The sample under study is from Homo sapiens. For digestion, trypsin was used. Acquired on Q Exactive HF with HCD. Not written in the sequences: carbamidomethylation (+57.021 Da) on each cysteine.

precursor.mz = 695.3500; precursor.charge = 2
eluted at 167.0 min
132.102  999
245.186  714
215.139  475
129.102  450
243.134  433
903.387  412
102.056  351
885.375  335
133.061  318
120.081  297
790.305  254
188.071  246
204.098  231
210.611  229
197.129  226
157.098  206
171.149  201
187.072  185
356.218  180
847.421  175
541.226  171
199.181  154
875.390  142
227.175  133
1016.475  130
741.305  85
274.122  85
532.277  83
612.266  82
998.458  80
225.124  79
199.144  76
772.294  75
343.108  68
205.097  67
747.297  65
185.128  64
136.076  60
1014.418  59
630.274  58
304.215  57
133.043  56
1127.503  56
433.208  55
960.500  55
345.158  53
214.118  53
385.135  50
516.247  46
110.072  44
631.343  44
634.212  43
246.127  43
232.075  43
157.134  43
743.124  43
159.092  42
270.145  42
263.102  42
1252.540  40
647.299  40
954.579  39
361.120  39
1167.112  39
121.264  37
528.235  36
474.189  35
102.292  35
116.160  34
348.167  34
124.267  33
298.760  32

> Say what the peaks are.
[(132.102, "y1"), (245.186, "y2"), (960.500, "y8"), (157.098, "b2"), (214.118, "b3"), (630.274, "b7"), (790.305, "b8"), (903.387, "b9"), (1016.475, "b10"), (227.175, "y2-H2O"), (356.218, "y3-H2O"), (541.226, "b6-H2O"), (612.266, "b7-H2O"), (772.294, "b8-H2O"), (885.375, "b9-H2O"), (998.458, "b10-H2O"), (1127.503, "b11-H2O"), (129.102, "a2"), (875.390, "a9"), (215.139, "internal-IE-CO"), (225.124, "internal-IE-H2O"), (232.075, "internal-AC"), (243.134, "internal-IE"), (246.127, "internal-CL-CO"), (274.122, "internal-CL"), (343.108, "internal-EAC-H2O"), (345.158, "internal-ACL"), (361.120, "internal-EAC"), (516.247, "internal-CLIE"), (102.056, "Imm-E"), (133.043, "Imm-C(cam)")]

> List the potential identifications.
GVGTDEACLIEIL - 99%

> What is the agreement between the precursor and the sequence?
Against the calculated m/z of 695.3501, the error is -0.2 ppm.

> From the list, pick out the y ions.
y1, y2 and y8.